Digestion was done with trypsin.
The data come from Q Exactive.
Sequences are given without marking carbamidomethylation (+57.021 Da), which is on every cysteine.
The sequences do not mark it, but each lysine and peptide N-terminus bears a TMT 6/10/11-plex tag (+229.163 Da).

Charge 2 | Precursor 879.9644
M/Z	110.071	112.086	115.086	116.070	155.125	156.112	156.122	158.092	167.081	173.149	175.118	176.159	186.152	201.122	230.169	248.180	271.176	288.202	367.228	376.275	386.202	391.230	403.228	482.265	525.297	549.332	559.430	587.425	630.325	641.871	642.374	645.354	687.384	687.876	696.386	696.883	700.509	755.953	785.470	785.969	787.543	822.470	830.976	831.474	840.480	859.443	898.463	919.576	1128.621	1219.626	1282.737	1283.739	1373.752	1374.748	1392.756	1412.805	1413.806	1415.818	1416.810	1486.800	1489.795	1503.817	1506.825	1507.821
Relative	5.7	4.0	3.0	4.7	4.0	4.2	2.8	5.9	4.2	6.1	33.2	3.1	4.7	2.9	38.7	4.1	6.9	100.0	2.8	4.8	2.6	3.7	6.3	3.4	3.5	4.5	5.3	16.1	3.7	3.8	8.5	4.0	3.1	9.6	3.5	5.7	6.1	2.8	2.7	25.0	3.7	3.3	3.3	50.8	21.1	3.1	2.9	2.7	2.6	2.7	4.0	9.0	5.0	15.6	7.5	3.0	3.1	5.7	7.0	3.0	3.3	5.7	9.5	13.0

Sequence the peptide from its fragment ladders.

Precursor m/z 879.9644 at 2+ works out to 1757.914 Da neutral mass.

The y series goes from the C-terminus, and its starting value is water plus a proton (19.018):
y1 175.118: +156.100 = R
y2 288.202: +113.084 = L/I
y3 403.228: +115.026 = D
y5 645.354: +242.126 = a gap (could be E + L/I, in either order)
MH+ - last y ion: 1113.57 = an unresolved gap

Reading from the N-terminal end, the b series starts at a proton (1.007):
b1 587.425: +586.418 = K(+229.16) with the terminal +229.16
b2 700.509: +113.084 = L/I
b3 787.543: +87.034 = S

Between the cleavages of b 787.543 and y 645.354, by the precursor mass: 327.03 = an unresolved gap

Result: KLS<gap 327.03><gap 242.126>DLR, incomplete where a mass is shown. Read L as L or I.

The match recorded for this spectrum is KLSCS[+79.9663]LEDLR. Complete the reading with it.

C[+57.0215]S[+79.9663] weighs 327.029, for the gap of 327.03.
LE weighs 242.127, for the gap of 242.126.
The whole peptide comes to 1757.915 Da, against 1757.914 measured.

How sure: 95%
Peak assignments: 112.086 [immonium R-17], 158.092 [y1-17], 175.118 [y1], 230.169 [cleaved tag], 271.176 [y2-17], 288.202 [y2], 386.202 [y3-17], 403.228 [y3], 559.430 [a1], 587.425 [b1], 645.354 [y5], 700.509 [b2], 787.543 [b3], 830.976 [precursor-98^2], 1373.752 [b8-98]